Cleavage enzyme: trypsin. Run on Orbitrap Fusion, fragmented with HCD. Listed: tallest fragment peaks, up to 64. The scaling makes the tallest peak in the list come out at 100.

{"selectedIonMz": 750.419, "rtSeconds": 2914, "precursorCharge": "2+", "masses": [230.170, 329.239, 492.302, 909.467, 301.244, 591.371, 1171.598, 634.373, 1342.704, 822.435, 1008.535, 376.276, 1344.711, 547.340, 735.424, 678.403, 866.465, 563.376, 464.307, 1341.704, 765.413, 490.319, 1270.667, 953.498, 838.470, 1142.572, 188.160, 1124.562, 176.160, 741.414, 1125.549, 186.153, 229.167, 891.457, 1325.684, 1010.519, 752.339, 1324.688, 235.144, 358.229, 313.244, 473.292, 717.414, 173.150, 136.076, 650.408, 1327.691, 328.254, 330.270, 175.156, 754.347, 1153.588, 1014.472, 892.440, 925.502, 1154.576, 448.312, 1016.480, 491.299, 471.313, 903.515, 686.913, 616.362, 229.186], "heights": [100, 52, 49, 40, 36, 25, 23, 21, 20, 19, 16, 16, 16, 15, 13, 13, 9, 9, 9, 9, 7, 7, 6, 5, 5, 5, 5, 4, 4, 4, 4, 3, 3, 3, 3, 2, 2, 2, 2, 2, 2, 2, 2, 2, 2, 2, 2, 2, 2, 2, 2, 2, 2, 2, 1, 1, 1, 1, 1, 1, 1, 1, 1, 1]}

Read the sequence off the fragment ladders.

Neutral mass 1498.823 Da (precursor m/z 750.419, 2+).

y ladder from the C-terminus, baseline water + proton = 19.018:
y1 376.276: +357.258 = K(+229.16)
y2 490.319: +114.043 = N
y3 547.340: +57.021 = G
y4 634.373: +87.033 = S
y5 765.413: +131.040 = M
y6 822.435: +57.022 = G
y7 909.467: +87.032 = S
y8 1008.535: +99.068 = V
y9 1171.598: +163.063 = Y
Subtract the last y ion from the whole peptide (MH+): 328.23 = V with the terminal +229.16

b series, read from the N-terminus, starting from a proton (1.007):
b1 329.239: +328.232 = V with the terminal +229.16
b2 492.302: +163.063 = Y
b3 591.371: +99.069 = V
b4 678.403: +87.032 = S
b5 735.424: +57.021 = G
b6 866.465: +131.041 = M
b7 953.498: +87.033 = S
b8 1010.519: +57.021 = G
b9 1124.562: +114.043 = N
From the last b ion up to MH+ less water: 357.26 = K(+229.16)

The match is the peptide [+229.1629]-VYVSGMSGNK[+229.1629]. Its calculated mass is 1498.822 Da.

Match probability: 0.99
Ions assigned: 136.08 [imm Y] | 230.17 [whole tag] | 301.24 [a1] | 329.24 [b1] | 376.28 [y1] | 464.31 [a2] | 473.29 [y2-NH3] | 490.32 [y2] | 492.30 [b2] | 547.34 [y3] | 563.38 [a3] | 591.37 [b3] | 616.36 [y4-H2O] | 634.37 [y4] | 650.41 [a4] | 678.40 [b4] | 717.41 [b5-H2O] | 735.42 [b5] | 741.41 [p-H2O++] | 765.41 [y5] | 822.44 [y6] | 838.47 [a6] | 866.47 [b6] | 891.46 [y7-H2O] | 892.44 [y7-NH3] | 909.47 [y7] | 925.50 [a7] | 953.50 [b7] | 1008.54 [y8] | 1010.52 [b8] | 1124.56 [b9] | 1153.59 [y9-H2O] | 1154.58 [y9-NH3] | 1171.60 [y9]